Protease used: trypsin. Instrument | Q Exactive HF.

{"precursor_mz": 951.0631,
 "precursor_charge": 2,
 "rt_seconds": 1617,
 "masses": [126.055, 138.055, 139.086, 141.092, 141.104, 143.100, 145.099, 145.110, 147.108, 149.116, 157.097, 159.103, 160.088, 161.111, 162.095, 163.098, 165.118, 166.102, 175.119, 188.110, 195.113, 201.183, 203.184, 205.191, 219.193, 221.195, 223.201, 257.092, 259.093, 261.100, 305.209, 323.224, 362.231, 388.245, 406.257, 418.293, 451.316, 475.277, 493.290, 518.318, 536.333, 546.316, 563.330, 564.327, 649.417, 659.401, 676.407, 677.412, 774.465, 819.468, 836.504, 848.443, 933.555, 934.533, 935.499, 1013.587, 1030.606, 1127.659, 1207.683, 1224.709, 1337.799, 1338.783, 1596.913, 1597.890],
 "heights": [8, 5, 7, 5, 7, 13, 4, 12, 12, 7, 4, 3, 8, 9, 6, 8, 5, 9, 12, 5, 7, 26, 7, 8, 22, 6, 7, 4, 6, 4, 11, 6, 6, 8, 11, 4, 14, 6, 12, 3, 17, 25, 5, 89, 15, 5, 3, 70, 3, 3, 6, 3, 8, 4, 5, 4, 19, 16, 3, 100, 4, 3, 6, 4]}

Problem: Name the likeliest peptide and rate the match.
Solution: [+304.2054]-TSAIPPPPPPPSALVR
Match confidence: firm, 99%

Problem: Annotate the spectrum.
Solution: 175.119 (y1); 195.113 (int(PP)); 406.257 (b1); 475.277 (b2-18); 493.290 (b2); 536.333 (a3); 546.316 (b3-18); 564.327 (b3); 649.417 (a4); 659.401 (b4-18); 677.412 (b4); 774.465 (b5); 819.468 (y8-17); 836.504 (y8); 933.555 (y9); 1013.587 (y10-17); 1030.606 (y10); 1127.659 (y11); 1207.683 (y12-17); 1224.709 (y12); 1337.799 (y13); 1338.783 (b11-18)

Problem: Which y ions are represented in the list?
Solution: y1, y8, y9, y10, y11, y12 and y13.

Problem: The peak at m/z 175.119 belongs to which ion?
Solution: m/z 175.119 is y1: the last residue (R), charge 1+.

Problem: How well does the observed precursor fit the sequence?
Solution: The computed m/z is 951.0617; the error is therefore +1.5 ppm.